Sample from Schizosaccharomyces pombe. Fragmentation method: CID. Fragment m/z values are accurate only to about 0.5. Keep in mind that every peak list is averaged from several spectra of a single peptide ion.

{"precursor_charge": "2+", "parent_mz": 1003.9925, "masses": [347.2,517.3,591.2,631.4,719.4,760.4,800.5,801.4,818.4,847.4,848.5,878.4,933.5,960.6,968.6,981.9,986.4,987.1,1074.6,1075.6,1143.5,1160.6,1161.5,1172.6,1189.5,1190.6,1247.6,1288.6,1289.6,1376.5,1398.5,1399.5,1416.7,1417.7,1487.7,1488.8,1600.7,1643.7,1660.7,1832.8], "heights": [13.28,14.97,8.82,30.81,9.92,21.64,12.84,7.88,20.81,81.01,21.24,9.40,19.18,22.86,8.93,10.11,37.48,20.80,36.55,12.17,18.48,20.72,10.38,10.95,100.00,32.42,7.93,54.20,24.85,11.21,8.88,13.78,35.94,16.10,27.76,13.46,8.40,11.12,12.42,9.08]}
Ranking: {"YAGDLAQVDNLSENGLTAR": 0.99}
Matched intensity: 87%
Backbone bonds with an ion: 13 of 18
Organism: Schizosaccharomyces pombe
Order taken from the database: Y1-D4, G15-L16, T17-A18
Explained peaks: y3+ at 347.2, y5+ at 517.3, y6+ at 631.4, y7+ at 760.4, y8+ at 847.4, y9+ at 960.6, y10+ at 1074.6, y11+ at 1189.5, y12+ at 1288.6, y13+ at 1416.7, y14+ at 1487.7, y15+ at 1600.7, b6+ at 591.2, b7+ at 719.4, b8+ at 818.4, b9+ at 933.5, b11+ at 1160.6, b12+ at 1247.6, b13+ at 1376.5, b16+ at 1660.7, b18+ at 1832.8, y11-NH3+ at 1172.6, b8-H2O+ at 800.5, b11-NH3+ at 1143.5, b16-NH3+ at 1643.7, y8+ iso1 at 848.5, y10+ iso1 at 1075.6, b11+ iso1 at 1161.5, y11+ iso1 at 1190.6, y12+ iso1 at 1289.6, y13+ iso1 at 1417.7, y14+ iso1 at 1488.8